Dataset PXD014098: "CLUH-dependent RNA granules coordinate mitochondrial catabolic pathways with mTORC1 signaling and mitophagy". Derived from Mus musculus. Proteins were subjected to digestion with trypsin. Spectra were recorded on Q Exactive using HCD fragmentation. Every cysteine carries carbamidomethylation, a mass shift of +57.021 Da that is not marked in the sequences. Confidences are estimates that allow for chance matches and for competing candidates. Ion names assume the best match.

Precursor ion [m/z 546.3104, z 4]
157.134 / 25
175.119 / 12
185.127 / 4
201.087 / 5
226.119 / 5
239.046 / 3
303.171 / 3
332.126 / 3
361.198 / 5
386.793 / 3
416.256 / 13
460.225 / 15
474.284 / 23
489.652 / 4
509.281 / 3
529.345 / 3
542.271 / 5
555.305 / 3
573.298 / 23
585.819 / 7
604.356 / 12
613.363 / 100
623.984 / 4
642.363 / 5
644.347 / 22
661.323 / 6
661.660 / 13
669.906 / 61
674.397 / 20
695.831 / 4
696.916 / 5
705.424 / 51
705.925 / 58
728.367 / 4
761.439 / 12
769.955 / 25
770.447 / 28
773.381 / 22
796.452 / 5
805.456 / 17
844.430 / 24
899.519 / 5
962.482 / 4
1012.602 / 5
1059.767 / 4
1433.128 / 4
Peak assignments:
mz,ion
175.119,y1 +R
361.198,y2 +W
474.284,y3 +L
674.397,y5 +TV
899.519,y7 +PQ
1012.602,y8 +I
613.363,y10++ +GR
669.906,y11++ +L
705.424,y12++ +A
769.955,y13++ +E
460.225,b4
573.298,b5 +I
644.347,b6 +A
773.381,b7 +E
844.430,b8 +A
585.819,b11++ +LGR
642.363,b12++ +I
805.456,b15++ +PQT
604.356,y10-H2O++
696.916,y12-NH3++
761.439,y13-NH3++
796.452,y14-H2O++
555.305,b5-H2O
157.134,int IA-CO
185.127,int IA
201.087,int AE
226.119,int PQ
705.925,y12++ M+1
First choice: KAMEIAEALGRIPQTVLWR (prob. 0.99)
Mods: none; Monoisotopic mass: 2181.2092 Da; Intensity explained: 84%; Bond coverage: 13 of 18; Order not shown by the fragments: K1-E4, G10-R11, P13-Q14